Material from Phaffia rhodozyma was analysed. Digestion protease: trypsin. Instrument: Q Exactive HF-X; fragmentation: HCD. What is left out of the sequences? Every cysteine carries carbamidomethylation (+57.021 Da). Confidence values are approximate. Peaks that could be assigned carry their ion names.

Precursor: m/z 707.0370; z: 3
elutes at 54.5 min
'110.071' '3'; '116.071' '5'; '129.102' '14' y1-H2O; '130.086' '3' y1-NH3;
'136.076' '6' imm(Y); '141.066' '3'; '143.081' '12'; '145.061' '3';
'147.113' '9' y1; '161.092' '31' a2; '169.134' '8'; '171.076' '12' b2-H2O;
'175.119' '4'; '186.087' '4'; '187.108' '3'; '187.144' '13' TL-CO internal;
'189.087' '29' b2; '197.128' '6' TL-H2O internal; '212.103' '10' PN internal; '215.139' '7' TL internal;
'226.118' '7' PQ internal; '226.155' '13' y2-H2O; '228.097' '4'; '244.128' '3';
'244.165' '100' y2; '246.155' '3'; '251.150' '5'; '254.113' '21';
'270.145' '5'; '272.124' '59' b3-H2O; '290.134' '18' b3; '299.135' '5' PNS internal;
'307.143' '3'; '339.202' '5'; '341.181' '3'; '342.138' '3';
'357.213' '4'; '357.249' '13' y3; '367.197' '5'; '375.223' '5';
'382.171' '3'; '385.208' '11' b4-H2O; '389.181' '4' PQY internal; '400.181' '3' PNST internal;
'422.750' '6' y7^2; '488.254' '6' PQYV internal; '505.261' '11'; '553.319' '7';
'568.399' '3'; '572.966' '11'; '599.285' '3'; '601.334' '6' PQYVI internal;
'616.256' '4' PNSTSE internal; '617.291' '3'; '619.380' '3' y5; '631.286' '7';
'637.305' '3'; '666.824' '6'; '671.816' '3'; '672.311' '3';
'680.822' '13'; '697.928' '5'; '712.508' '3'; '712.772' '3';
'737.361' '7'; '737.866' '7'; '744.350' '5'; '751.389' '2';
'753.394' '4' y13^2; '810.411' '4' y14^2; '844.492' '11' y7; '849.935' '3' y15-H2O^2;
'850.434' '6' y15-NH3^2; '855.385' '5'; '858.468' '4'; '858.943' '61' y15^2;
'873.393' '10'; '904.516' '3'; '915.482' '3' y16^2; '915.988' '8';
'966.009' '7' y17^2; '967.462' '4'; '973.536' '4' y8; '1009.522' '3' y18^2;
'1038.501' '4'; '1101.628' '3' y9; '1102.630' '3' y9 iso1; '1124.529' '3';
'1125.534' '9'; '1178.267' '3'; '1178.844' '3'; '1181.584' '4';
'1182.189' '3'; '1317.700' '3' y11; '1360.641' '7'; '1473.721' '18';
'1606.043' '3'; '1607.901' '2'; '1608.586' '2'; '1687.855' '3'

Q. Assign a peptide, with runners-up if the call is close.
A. TSTLPNSTSEKEPQYVIPK
Chance of being right: 0.99

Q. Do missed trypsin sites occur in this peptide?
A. 1 missed: after K11.

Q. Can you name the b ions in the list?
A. b2 and b3.

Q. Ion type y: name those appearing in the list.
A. y1, y2, y3, y5, y7, y8, y9, y11, y13, y14, y15, y16, y17 and y18.

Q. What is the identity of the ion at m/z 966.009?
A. The signal at m/z 966.009 corresponds to y17^2, namely the last 17 residues (TLPNSTSEKEPQYVIPK), charge 2+.